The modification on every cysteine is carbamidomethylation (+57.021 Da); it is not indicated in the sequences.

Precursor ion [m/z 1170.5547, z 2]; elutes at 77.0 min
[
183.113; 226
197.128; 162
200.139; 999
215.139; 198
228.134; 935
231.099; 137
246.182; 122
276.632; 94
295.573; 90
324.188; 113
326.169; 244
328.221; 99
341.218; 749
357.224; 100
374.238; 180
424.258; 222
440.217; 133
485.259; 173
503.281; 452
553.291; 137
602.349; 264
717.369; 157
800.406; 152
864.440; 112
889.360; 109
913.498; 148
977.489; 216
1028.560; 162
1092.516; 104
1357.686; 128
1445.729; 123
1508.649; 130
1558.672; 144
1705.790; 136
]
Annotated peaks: y2 +VK 246.182; y3 +Q 374.238; y4 +E 503.281; y5 +V 602.349; y6 +D 717.369; y8 +LM[+15.9949] 977.489; y9 +D 1092.516; b2 +NL 228.134; b3 +L 341.218; y8-CH4SO 913.498; y15-CH4SO 1705.790; b3-NH3 324.188; b4-H2O 424.258; b5-H2O 553.291; a2 200.139; internal LT-H2O 197.128; internal LT 215.139; internal LLT 328.221
Interpretation: NLLTEFNSNNTDLM[+15.9949]DVEQVK (prob. 90%)
Modified residues: oxidation on M14
Molecular formula: C98H158N26O38S
Monoisotopic mass: 2339.0951 Da
Explained intensity: 71%
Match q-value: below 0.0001
Protein's organism: Streptococcus pneumoniae
Neutral mass: 2339.095 Da

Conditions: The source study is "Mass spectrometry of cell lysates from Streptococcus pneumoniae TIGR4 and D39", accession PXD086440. Organisms in this study: Streptococcus pneumoniae TIGR4 and Streptococcus pneumoniae D39. Recorded for this sample: strain: TIGR4; genotype: wild type; material: cell lysate; extract: size-exclusion fractions 4-5, >10 kDa, SDS-PAGE band. Proteins were cut into peptides with trypsin. The measurements were made on Q Exactive HF.